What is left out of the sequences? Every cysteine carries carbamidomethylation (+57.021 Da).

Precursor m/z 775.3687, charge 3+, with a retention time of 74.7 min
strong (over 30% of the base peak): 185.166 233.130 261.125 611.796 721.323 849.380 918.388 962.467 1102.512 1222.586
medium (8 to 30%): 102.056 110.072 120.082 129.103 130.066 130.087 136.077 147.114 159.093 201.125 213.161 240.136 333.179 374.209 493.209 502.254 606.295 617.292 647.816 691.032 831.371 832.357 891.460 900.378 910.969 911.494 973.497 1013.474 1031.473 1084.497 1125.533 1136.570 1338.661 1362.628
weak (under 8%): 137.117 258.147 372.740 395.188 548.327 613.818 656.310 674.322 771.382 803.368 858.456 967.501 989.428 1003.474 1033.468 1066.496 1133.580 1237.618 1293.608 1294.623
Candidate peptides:
  EKWTEEDIAPYIQDLCGEK (confident)
PTMs: only the fixed ones; Calculated monoisotopic mass: 2323.0678 Da; Precursor mass error: +7.1 ppm; Intensity explained: 72%; Protein: Sister chromatid cohesion protein DCC1 (DSCC1, Q9BVC3); Location: 346-364; Taxon: Homo sapiens; Observed mass: 2323.084 Da; Residues whose order the peaks leave open: E1-K2, W3-E5, G17-E18
Annotation:
611.796: y10^2
1222.586: y10
849.380: y7
962.467: y8
918.388: b7
233.130: internal-PY-CO
261.125: internal-PY
721.323: y6
1102.512: b9
1125.533: y9
606.295: y5
129.103: y1-H2O
832.357: y7-NH3
136.077: immonium Y
493.209: y4
1031.473: b8
333.179: y3
1084.497: b9-H2O
900.378: b7-H2O
240.136: b2-H2O
159.093: immonium W
147.114: y1
130.087: y1-NH3
374.209: internal-PYI
1362.628: b11
102.056: a1
831.371: y7-H2O
258.147: b2
656.310: b5-H2O
803.368: b6
1003.474: a8
674.322: b5

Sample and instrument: The biological material was derived from Homo sapiens. Experimental condition: extract: whole proteome; method: triplex SILAC (light/medium/heavy), basic reversed-phase fractionation, Q Exactive; silac mix: light DMSO, medium lenalidomide 1 uM, heavy lenalidomide 10 uM; fraction: 23. Proteins were cut into peptides with trypsin. MS/MS fragmentation: HCD.